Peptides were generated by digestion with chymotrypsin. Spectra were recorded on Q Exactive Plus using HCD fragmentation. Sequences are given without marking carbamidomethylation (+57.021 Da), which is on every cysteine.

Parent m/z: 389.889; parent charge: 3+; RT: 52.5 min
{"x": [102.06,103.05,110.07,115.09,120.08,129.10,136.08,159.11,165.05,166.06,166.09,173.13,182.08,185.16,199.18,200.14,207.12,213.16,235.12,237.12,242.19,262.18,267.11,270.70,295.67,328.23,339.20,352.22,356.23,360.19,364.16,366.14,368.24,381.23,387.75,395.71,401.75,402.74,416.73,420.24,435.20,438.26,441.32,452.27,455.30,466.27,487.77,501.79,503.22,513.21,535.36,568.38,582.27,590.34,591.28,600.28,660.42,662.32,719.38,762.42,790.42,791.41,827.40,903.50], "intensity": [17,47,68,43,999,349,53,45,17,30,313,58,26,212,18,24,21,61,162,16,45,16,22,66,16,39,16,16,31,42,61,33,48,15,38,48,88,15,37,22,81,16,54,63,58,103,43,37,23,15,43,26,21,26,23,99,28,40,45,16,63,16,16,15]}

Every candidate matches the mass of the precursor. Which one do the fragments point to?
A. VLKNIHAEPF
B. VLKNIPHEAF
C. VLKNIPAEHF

VLKNIPHEAF (B).

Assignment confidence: almost certain
Explained peaks: 102.06 = immonium E; 110.07 = immonium H; 120.08 = immonium F; 166.09 = y_1; 185.16 = a_2; 207.12 = int(PH-CO); 213.16 = b_2; 235.12 = int(PH); 237.12 = y_2; 242.19 = int(LK); 267.11 = int(HE); 356.23 = int(LKN); 364.16 = int(PHE); 401.75 = b_7^2; 435.20 = int(PHEA); 455.30 = b_4; 466.27 = b_8^2; 501.79 = b_9^2; 568.38 = b_5; 582.27 = y_5-H2O; 600.28 = y_5; 827.40 = y_7